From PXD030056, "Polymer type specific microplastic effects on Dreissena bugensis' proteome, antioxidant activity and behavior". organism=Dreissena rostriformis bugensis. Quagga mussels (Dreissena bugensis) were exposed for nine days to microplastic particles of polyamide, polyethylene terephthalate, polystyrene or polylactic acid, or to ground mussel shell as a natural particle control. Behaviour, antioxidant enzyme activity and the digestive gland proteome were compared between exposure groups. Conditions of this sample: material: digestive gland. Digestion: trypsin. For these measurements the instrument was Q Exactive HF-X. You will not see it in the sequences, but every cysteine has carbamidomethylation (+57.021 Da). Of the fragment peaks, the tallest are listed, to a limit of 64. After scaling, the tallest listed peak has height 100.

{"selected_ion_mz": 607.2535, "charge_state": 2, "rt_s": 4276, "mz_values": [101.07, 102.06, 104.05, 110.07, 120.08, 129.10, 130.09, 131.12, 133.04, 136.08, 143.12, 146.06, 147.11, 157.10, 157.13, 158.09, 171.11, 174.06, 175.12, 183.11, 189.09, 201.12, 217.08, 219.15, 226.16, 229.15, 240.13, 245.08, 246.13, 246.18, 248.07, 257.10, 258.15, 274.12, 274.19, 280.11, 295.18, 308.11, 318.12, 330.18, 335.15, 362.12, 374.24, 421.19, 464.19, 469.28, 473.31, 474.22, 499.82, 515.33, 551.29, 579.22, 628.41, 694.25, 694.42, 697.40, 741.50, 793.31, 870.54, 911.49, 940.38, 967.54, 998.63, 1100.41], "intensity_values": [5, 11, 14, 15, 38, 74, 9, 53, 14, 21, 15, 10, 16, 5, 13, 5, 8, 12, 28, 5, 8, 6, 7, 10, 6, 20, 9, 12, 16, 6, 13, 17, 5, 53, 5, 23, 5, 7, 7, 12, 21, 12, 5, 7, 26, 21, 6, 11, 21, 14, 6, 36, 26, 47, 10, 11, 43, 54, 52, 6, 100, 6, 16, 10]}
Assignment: LCFVDDECR [0.99]
Modifications: only the fixed ones | Theoretical neutral mass: 1212.4903 Da | Matched intensity: 40% | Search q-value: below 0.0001 | Measured neutral mass: 1212.492 Da | Residues whose order the peaks leave open: none
Assigned peaks: y(1) at 175.12, y(2) at 335.15, y(3) at 464.19, y(4) at 579.22, y(5) at 694.25, y(6) at 793.31, y(7) at 940.38, y(8) at 1100.41, b(2) at 274.12, b(3) at 421.19, y(1)-NH3 at 158.09, y(2)-NH3 at 318.12, a(2) at 246.13, imm(E) at 102.06, imm(F) at 120.08, imm(C(cam)) at 133.04